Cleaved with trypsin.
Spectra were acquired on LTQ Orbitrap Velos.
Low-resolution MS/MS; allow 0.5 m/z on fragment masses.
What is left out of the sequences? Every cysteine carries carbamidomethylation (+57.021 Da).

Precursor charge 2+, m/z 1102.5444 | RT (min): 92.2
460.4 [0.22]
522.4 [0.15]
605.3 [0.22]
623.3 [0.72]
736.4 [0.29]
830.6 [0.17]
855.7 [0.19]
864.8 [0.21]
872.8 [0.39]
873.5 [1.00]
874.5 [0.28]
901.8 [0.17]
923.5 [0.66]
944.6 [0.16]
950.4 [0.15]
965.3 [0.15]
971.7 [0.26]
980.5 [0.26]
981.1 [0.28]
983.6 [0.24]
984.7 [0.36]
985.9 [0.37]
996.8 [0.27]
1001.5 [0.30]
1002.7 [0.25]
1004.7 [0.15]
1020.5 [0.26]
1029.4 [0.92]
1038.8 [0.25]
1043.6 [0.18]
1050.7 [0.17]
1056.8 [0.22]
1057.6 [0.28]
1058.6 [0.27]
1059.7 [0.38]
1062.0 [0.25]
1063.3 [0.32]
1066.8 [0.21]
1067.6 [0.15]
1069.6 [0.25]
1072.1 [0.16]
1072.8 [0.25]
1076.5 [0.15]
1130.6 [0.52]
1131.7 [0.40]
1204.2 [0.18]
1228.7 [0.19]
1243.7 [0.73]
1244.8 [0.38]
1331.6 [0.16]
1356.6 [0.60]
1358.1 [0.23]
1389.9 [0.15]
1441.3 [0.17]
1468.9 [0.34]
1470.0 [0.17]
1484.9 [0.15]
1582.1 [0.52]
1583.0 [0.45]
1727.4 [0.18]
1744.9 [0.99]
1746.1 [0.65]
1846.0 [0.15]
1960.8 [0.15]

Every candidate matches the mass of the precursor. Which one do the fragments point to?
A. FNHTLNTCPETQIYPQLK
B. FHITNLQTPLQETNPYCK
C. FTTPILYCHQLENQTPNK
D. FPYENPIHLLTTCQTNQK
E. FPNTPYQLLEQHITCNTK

Answer: E
Match counts for b and y ions: 2 for A, 1 for B, 6 for C, 3 for D and 19 for E.

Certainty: 0.99
Annotation:
| m/z | ion |
|---|---|
| 522.4 | y4 |
| 623.3 | y5 |
| 736.4 | y6 |
| 873.5 | y7 |
| 1001.5 | y8 |
| 1130.6 | y9 |
| 1243.7 | y10 |
| 1356.6 | y11 |
| 1484.9 | y12 |
| 1744.9 | y14 |
| 872.8 | y14 2+ |
| 1846.0 | y15 |
| 923.5 | y15 2+ |
| 980.5 | y16 2+ |
| 460.4 | b4 |
| 1331.6 | b11 |
| 1468.9 | b12 |
| 605.3 | y5-H2O |
| 983.6 | y8-H2O |
| 971.7 | y16-H2O 2+ |
| 944.6 | b8-NH3 |
| 1057.6 | b9-NH3 |
| 1029.4 | y17 2+ or b17 2+ |
| 874.5 | y7 isotope |
| 1002.7 | y8 isotope |
| 1131.7 | y9 isotope |
| 1244.8 | y10 isotope |
| 1470.0 | b12 isotope |
| 1746.1 | y14 isotope |